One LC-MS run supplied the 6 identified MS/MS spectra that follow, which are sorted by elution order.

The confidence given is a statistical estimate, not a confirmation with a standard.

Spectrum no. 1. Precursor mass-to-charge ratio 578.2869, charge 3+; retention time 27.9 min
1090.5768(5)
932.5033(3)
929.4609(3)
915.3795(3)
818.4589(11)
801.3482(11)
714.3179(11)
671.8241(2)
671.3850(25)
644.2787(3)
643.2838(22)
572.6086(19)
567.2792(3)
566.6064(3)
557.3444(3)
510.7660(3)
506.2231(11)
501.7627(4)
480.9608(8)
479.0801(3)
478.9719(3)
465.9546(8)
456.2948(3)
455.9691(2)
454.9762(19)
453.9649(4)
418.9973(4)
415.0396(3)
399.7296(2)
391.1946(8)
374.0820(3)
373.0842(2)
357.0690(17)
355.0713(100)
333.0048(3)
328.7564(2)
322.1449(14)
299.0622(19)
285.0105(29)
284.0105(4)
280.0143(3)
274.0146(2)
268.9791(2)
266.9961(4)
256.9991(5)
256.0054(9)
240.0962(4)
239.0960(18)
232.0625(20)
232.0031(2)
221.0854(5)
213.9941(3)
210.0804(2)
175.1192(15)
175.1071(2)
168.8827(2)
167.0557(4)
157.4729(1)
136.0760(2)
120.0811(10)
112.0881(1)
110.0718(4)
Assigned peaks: 175.1192 is y1; 391.1946 is y3; 506.2231 is y4; 643.2838 is y5; 322.1449 is y5++; 714.3179 is y6; 801.3482 is y7; 915.3795 is y8; 456.2948 is b4; 557.3444 is b5; 671.3850 is b6; 818.4589 is b7; 932.5033 is b8; 1090.5768 is b10; 671.8241 is b12++; 501.7627 is b9-NH3++; 572.6086 is precursor-NH3+++; 110.0718 is imm H; 112.0881 is imm R-NH3; 120.0811 is imm F
Candidates:
1. SRVITNFNSAHDTDR: 99%

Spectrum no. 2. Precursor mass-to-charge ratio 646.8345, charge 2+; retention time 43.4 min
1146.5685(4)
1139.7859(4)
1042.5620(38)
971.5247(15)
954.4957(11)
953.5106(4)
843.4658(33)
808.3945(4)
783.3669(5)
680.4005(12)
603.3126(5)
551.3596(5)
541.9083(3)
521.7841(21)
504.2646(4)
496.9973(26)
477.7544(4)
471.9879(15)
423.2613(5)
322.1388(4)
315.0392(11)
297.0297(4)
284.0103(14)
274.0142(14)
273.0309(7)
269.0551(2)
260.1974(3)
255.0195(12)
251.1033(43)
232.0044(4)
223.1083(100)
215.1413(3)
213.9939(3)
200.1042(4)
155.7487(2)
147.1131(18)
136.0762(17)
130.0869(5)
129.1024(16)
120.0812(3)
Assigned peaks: 147.1131 is y1; 260.1974 is y2; 423.2613 is y3; 551.3596 is y4; 680.4005 is y5; 843.4658 is y6; 971.5247 is y7; 1042.5620 is y8; 521.7841 is y8++; 603.3126 is y9++; 251.1033 is b2; 322.1388 is b3; 129.1024 is y1-H2O; 130.0869 is y1-NH3; 953.5106 is y7-H2O; 954.4957 is y7-NH3; 477.7544 is y7-NH3++; 223.1083 is a2; 200.1042 is int. AQ; 136.0762 is imm Y
Candidates:
1. SYAQYEKYLK: 99%

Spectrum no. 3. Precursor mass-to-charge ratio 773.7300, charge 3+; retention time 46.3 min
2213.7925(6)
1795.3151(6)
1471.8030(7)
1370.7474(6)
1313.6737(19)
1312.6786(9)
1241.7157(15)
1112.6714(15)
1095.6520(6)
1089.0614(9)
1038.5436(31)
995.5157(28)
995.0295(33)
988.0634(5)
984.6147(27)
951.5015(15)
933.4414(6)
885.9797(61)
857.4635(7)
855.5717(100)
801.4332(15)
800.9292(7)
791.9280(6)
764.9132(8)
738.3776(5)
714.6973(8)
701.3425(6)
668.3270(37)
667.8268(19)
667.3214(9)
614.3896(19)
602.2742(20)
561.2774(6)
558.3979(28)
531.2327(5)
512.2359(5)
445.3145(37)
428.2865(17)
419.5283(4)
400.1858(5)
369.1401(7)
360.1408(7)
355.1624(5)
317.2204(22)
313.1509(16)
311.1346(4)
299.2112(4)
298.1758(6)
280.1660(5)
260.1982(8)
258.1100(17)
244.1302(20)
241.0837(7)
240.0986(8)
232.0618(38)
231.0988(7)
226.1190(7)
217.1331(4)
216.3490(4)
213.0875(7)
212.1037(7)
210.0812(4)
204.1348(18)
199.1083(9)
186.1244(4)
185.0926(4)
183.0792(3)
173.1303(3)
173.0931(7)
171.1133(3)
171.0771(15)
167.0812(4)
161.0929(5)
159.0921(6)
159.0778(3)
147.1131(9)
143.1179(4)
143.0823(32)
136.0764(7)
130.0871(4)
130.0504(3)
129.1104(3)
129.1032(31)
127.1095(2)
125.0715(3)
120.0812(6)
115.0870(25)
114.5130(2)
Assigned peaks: 147.1131 is y1; 260.1982 is y2; 445.3145 is y4; 558.3979 is y5; 855.5717 is y8; 428.2865 is y8++; 984.6147 is y9; 1112.6714 is y10; 1241.7157 is y11; 1370.7474 is y12; 1471.8030 is y13; 800.9292 is y14++; 857.4635 is y15++; 885.9797 is y16++; 951.5015 is y17++; 995.0295 is y18++; 1038.5436 is y19++; 1089.0614 is y20++; 143.0823 is b2; 244.1302 is b3; 129.1032 is y1-H2O; 130.0871 is y1-NH3; 1095.6520 is y10-NH3; 791.9280 is y14-H2O++; 125.0715 is b2-H2O; 226.1190 is b3-H2O; 313.1509 is b4-H2O; 400.1858 is b5-H2O; 531.2327 is b6-H2O; 115.0870 is a2; 143.1179 is int. GL-CO; 167.0812 is int. PS-H2O; 171.1133 is int. GL; 173.0931 is int. AT; 185.0926 is int. PS; 186.1244 is int. GK; 213.0875 is int. ET-H2O; 231.0988 is int. ET; 240.0986 is int. EQ-H2O; 258.1100 is int. EQ; 280.1660 is int. PSI-H2O; 298.1758 is int. PSI; 299.2112 is int. IGK; 355.1624 is int. QEP; 360.1408 is int. ETE
Candidates:
1. AATSSMGLETEEQEPSIIGKLK: 90%

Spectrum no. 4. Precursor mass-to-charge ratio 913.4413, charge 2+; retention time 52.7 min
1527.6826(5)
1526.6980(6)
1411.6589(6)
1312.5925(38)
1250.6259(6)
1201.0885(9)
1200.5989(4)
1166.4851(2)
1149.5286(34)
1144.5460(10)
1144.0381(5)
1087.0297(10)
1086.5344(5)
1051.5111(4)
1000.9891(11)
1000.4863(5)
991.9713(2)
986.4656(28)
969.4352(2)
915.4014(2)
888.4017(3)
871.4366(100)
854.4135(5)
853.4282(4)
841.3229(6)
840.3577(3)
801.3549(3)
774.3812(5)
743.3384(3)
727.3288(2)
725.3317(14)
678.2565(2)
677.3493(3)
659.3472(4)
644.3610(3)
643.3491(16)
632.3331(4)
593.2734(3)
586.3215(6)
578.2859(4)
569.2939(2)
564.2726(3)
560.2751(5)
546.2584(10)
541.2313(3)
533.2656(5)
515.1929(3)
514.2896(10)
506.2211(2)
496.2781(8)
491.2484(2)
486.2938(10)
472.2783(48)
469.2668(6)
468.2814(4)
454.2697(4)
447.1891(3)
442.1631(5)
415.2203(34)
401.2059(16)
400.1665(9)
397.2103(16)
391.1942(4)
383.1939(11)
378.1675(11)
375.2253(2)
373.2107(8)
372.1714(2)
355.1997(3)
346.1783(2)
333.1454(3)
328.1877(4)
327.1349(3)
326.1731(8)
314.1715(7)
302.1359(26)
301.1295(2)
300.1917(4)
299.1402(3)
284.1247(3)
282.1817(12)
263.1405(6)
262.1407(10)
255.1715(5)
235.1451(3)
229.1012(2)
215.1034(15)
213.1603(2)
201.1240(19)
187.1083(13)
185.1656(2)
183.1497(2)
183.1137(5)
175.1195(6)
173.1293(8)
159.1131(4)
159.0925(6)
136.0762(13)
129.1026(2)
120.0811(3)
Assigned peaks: 262.1407 is y2; 375.2253 is y3; 472.2783 is y4; 586.3215 is y5; 643.3491 is y6; 774.3812 is y7; 871.4366 is y8; 986.4656 is y9; 1149.5286 is y10; 1312.5925 is y11; 1411.6589 is y12; 1526.6980 is y13; 201.1240 is b2; 300.1917 is b3; 415.2203 is b4; 514.2896 is b5; 677.3493 is b6; 129.1026 is y1-H2O; 454.2697 is y4-H2O; 569.2939 is y5-NH3; 853.4282 is y8-H2O; 854.4135 is y8-NH3; 969.4352 is y9-NH3; 183.1137 is b2-H2O; 282.1817 is b3-H2O; 397.2103 is b4-H2O; 496.2781 is b5-H2O; 659.3472 is b6-H2O; 173.1293 is a2; 486.2938 is a5; 159.1131 is int. SV-CO; 187.1083 is int. SV; 215.1034 is int. VD; 229.1012 is int. PM; 235.1451 is int. VY-CO; 263.1405 is int. VY; 284.1247 is int. SVD-H2O; 299.1402 is int. YY-CO; 302.1359 is int. SVD; 314.1715 is int. VDV; 326.1731 is int. PLD; 327.1349 is int. YY; 378.1675 is int. DVY; 400.1665 is int. PMGN; 401.2059 is int. SVDV; 442.1631 is int. YYD; 541.2313 is int. DVYY; 136.0762 is imm Y
Candidates:
1. LSVDVYYDPMGNPLDK: 99%

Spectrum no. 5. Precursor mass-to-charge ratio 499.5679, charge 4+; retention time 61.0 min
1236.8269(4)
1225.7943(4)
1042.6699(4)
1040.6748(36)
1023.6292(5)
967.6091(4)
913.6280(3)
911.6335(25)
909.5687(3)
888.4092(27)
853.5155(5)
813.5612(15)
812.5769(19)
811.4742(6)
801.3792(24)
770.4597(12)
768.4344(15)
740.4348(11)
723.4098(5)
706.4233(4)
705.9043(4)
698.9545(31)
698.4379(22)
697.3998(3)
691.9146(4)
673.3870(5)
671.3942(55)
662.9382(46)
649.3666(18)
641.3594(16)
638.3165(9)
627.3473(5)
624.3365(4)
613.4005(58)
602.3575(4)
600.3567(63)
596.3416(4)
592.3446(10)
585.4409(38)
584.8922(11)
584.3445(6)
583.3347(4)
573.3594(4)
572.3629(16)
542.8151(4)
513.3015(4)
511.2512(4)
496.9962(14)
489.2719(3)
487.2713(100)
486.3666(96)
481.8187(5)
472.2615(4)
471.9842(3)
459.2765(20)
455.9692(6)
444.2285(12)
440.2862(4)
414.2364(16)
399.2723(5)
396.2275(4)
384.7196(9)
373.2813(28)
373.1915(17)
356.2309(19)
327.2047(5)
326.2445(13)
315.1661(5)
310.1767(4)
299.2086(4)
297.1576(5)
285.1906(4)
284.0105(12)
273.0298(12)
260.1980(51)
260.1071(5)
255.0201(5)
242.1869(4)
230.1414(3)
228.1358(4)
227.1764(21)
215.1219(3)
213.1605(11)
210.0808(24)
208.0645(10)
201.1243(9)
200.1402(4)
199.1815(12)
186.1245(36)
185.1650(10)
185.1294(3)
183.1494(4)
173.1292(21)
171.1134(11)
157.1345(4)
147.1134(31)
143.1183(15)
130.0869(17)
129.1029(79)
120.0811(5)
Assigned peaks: 147.1134 is y1; 260.1980 is y2; 373.2813 is y3; 486.3666 is y4; 585.4409 is y5; 911.6335 is y8; 1040.6748 is y9; 584.8922 is y10++; 1225.7943 is y11; 613.4005 is y11++; 662.9382 is y12++; 299.2086 is b3; 356.2309 is b4; 487.2713 is b5; 600.3567 is b6; 671.3942 is b7; 770.4597 is b8; 542.8151 is b11++; 592.3446 is b12++; 649.3666 is b13++; 129.1029 is y1-H2O; 130.0869 is y1-NH3; 242.1869 is y2-H2O; 583.3347 is b6-NH3; 697.3998 is b14-NH3++; 459.2765 is a5; 572.3629 is a6; 143.1183 is int. VA-CO; 157.1345 is int. LA-CO; 171.1134 is int. VA; 185.1294 is int. LA; 185.1650 is int. LV-CO; 186.1245 is int. GK; 199.1815 is int. LL-CO; 200.1402 is int. NL-CO; 213.1605 is int. LV; 227.1764 is int. LL; 228.1358 is int. NL; 260.1071 is int. AGM; 285.1906 is int. VGK; 297.1576 is int. GKE-H2O; 315.1661 is int. GKE; 326.2445 is int. LVL; 327.2047 is int. VNL; 373.1915 is int. AGML; 414.2364 is int. VGKE; 440.2862 is int. NLVL
Candidates:
1. KVAGMLAVGKEVNLVLLLK: 99%

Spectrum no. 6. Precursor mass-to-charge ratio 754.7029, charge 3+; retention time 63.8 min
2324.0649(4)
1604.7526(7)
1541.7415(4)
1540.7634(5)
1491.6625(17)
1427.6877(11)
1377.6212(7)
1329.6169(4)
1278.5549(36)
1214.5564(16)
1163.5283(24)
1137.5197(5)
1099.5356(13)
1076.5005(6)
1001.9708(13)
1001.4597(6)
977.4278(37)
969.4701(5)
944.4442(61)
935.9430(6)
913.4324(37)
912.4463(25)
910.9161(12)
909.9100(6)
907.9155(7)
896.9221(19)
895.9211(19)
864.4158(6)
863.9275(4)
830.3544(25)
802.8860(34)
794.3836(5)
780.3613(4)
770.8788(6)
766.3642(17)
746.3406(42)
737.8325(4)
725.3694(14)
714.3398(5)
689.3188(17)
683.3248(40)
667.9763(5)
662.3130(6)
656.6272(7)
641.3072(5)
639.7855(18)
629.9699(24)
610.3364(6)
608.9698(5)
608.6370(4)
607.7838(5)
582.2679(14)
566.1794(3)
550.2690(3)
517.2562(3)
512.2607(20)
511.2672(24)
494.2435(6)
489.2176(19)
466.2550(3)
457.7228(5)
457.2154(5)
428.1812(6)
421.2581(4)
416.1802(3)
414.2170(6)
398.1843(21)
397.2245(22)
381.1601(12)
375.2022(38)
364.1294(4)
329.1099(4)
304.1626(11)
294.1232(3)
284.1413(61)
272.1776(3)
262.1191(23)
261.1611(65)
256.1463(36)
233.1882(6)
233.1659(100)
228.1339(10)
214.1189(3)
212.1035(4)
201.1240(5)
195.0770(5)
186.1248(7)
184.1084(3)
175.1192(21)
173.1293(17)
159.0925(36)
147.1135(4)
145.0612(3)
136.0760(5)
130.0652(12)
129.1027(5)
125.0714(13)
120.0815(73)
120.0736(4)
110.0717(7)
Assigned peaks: 175.1192 is y1; 304.1626 is y2; 512.2607 is y4; 683.3248 is y6; 830.3544 is y7; 977.4278 is y8; 489.2176 is y8++; 1076.5005 is y9; 1163.5283 is y10; 582.2679 is y10++; 1278.5549 is y11; 639.7855 is y11++; 1377.6212 is y12; 689.3188 is y12++; 1491.6625 is y13; 746.3406 is y13++; 1604.7526 is y14; 802.8860 is y14++; 895.9211 is y15++; 629.9699 is y16+++; 1001.4597 is y17++; 667.9763 is y17+++; 261.1611 is b2; 375.2022 is b3; 944.4442 is b16++; 494.2435 is y4-H2O; 766.3642 is y7-CH4SO; 913.4324 is y8-CH4SO; 457.2154 is y8-CH4SO++; 1099.5356 is y10-CH4SO; 550.2690 is y10-CH4SO++; 1214.5564 is y11-CH4SO; 607.7838 is y11-CH4SO++; 714.3398 is y13-CH4SO++; 737.8325 is y13-NH3++; 1540.7634 is y14-CH4SO; 770.8788 is y14-CH4SO++; 969.4701 is y17-CH4SO++; 641.3072 is b5-NH3; 935.9430 is b16-NH3++; 233.1659 is a2; 184.1084 is int. NP-CO; 186.1248 is int. NV-CO; 212.1035 is int. NP; 214.1189 is int. NV; 228.1339 is int. LN; 256.1463 is int. PW-CO; 262.1191 is int. FN; 284.1413 is int. PW; 397.2245 is int. PWL; 398.1843 is int. NPW; 414.2170 is int. WLN; 416.1802 is int. NVDS; 511.2672 is int. NPWL; 610.3364 is int. PWLNV; 110.0717 is imm H; 120.0815 is imm F; 159.0925 is imm W
Candidates:
1. LFNPWLNVDSVFM(+15.99)GNHAER: 99%

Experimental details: The origin of the sample is Homo sapiens. Dissociation method: HCD.